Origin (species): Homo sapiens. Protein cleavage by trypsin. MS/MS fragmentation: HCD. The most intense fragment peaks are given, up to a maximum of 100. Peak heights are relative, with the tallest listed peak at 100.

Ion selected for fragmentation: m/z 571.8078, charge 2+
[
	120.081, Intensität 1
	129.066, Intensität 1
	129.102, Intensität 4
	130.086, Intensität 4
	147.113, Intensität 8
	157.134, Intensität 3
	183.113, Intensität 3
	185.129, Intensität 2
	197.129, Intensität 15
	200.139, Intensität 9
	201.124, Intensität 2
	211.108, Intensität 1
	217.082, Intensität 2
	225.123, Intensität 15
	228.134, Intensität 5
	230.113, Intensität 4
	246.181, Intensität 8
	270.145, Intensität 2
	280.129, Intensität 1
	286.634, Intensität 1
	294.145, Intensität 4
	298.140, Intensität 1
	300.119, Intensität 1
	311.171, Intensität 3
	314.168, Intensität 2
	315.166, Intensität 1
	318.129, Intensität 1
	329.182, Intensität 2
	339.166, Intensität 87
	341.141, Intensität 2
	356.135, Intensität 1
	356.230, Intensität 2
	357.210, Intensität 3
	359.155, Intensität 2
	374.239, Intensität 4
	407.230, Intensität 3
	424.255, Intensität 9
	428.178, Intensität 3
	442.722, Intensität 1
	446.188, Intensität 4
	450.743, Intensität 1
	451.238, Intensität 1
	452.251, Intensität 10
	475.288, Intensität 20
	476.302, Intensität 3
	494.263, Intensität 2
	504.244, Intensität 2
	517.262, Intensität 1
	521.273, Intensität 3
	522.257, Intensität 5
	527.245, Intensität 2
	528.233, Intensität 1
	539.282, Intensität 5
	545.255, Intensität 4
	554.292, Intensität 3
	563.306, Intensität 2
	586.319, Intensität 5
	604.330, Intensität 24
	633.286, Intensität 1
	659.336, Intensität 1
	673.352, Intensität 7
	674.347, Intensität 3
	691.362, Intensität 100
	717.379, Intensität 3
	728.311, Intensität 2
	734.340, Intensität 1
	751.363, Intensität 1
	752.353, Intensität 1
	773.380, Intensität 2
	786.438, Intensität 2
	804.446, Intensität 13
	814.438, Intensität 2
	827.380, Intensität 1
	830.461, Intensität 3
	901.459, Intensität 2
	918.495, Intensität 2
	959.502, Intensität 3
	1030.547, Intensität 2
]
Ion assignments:
* 147.113 = y1
* 246.181 = y2
* 374.239 = y3
* 475.288 = y4
* 604.330 = y5
* 691.362 = y6
* 804.446 = y7
* 918.495 = y8
* 225.123 = b2
* 339.166 = b3
* 452.251 = b4
* 539.282 = b5
* 129.102 = y1-18
* 130.086 = y1-17
* 356.230 = y3-18
* 357.210 = y3-17
* 586.319 = y5-18
* 673.352 = y6-18
* 786.438 = y7-18
* 901.459 = y8-17
* 450.743 = y8-18^2
* 451.238 = y8-17^2
* 521.273 = b5-18
* 522.257 = b5-17
* 751.363 = b7-18
* 752.353 = b7-17
* 197.129 = a2
* 311.171 = a3
* 424.255 = a4
* 183.113 = int(LS-18)
* 200.139 = int(LN-28)
* 201.124 = int(LS)
* 217.082 = int(SE)
* 228.134 = int(LN)
* 230.113 = int(TQ)
* 300.119 = int(SET-18)
* 315.166 = int(NLS)
* 318.129 = int(SET)
* 329.182 = int(TQV)
* 359.155 = int(ETQ)
* 446.188 = int(SETQ)
Possible identities:
- [Gln->pyro-Glu]-QLNLSETQVK (near certain, 99%)
Modifications: cyclisation to pyroglutamate on the N-terminus | Chemical formula: C49H83N13O18 | Precursor mass error: +2.7 ppm